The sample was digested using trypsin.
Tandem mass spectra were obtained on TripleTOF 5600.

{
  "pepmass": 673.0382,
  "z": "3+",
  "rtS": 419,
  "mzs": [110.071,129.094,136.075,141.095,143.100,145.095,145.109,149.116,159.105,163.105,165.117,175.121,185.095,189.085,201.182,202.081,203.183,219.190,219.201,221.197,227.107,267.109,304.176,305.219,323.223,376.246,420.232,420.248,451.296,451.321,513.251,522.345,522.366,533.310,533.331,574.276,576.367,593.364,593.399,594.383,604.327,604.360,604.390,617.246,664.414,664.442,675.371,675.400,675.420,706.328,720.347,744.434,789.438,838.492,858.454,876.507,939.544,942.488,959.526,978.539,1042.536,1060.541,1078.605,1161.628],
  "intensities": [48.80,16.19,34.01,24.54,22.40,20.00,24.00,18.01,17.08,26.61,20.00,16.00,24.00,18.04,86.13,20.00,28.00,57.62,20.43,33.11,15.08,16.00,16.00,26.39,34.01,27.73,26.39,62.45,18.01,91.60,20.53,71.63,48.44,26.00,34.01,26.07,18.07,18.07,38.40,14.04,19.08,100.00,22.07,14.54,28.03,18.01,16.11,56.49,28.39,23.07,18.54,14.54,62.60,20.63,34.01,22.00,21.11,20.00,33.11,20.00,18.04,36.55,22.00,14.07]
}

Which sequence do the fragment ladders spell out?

The precursor ion (m/z 673.0382, charge 3+) has a neutral mass of 2016.093 Da.

y series, C-terminal residue first, counted from water plus a proton (19.018):
y1 451.321: +432.303 = K(+304.21)
y2 522.345: +71.024 = A
y3 593.399: +71.054 = A
y4 664.442: +71.043 = A
y6 838.492: +174.050 = tentatively S + S
y7 939.544: +101.052 = T
Delta (MH+ - last y): 1077.56 = residues not identified by this step

We read the b series from the N-terminus, starting from a proton (1.007):
b1 420.232: +419.225 = D with the terminal +304.21
b2 533.331: +113.099 = L/I
b3 604.360: +71.029 = A
b4 675.400: +71.040 = A
b5 789.438: +114.038 = N

Given the precursor mass, the b ion at 789.438 and the y ion at 939.544 break bonds that are 289.13 apart: residues not identified by this step

These singly charged ions give only part of the sequence: (+304.21)-DLAAN[289.13]T[174.050]AAAK(+304.21). I and L are not distinguished.

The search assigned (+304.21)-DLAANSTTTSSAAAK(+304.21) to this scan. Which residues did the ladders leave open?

STT weighs 289.127, for the gap of 289.13.
SS weighs 174.064, for the gap of 174.050.
Total: 2016.095 Da calculated, 2016.093 Da from the precursor.

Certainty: high
Peaks accounted for: y(1) = 451.321 | y(2) = 522.345 | y(3) = 593.399 | y(4) = 664.442 | y(6) = 838.492 | y(7) = 939.544 | b(1) = 420.232 | b(2) = 533.331 | b(3) = 604.360 | b(4) = 675.400 | b(5) = 789.438 | b(6)-H2O = 858.454 | b(7)-H2O = 959.526 | b(8)-H2O = 1060.541 | b(9)-H2O = 1161.628 | a(3) = 576.367